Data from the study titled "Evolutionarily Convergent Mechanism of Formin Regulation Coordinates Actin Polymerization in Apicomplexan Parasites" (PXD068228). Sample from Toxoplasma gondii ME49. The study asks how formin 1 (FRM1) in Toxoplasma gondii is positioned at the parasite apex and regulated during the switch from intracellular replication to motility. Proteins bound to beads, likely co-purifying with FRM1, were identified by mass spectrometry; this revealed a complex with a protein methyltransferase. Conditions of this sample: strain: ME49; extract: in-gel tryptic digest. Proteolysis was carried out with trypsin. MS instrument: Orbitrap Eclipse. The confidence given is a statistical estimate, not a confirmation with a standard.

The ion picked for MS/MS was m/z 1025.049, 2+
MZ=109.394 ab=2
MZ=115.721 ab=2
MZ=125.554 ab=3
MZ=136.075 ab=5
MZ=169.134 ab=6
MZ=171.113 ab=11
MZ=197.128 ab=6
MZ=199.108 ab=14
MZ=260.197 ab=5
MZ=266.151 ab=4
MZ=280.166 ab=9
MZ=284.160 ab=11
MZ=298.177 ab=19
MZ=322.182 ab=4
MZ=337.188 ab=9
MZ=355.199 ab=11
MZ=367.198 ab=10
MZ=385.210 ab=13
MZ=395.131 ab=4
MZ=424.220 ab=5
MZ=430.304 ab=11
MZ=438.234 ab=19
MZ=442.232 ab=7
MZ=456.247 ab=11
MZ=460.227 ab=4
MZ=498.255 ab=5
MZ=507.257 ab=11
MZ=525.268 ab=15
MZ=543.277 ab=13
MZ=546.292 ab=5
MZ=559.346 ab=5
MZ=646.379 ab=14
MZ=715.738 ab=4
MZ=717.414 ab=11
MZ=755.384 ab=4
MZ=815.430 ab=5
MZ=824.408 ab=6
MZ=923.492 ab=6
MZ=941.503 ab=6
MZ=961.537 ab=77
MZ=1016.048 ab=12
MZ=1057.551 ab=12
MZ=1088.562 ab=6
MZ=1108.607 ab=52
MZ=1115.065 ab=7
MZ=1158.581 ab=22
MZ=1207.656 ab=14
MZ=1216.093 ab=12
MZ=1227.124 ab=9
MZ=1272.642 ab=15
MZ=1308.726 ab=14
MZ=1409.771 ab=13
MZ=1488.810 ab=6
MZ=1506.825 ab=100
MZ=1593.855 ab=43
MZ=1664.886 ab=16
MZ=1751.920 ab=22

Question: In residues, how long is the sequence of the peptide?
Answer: 20 residues long.

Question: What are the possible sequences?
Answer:
1. TPVSASPTTVFPFASEGLLK (prob. 0.99)

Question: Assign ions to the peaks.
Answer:
  169.134 internal-PV-CO
  171.113 a2
  197.128 internal-PV
  199.108 b2
  260.197 y2
  266.151 internal-PVS-H2O
  280.166 b3-H2O
  284.160 internal-PVS
  298.177 b3
  355.199 internal-PVSA
  367.198 b4-H2O
  385.210 b4
  430.304 y4
  438.234 b5-H2O
  442.232 internal-PVSAS
  456.247 b5
  525.268 b6-H2O
  543.277 b6
  546.292 y10-NH3^2
  559.346 y5
  646.379 y6
  717.414 y7
  824.408 b9-H2O
  923.492 b10-H2O
  941.503 b10
  961.537 y9
  1016.048 precursor-H2O^2
  1088.562 b11
  1108.607 y10
  1308.726 y12
  1409.771 y13
  1488.810 y14-H2O
  1506.825 y14
  1593.855 y15
  1664.886 y16
  1751.920 y17

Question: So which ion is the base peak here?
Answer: m/z 1506.825 corresponds to y14, i.e. the last 14 residues (PTTVFPFASEGLLK), charge 1+.

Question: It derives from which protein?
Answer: Omega secalin, putative (TGME49_231960, S8EZU9), residues 1786 to 1805.

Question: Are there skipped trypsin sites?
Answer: No.

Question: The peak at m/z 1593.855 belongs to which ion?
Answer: That peak, m/z 1593.855, is y15: the last 15 residues (SPTTVFPFASEGLLK), charge 1+.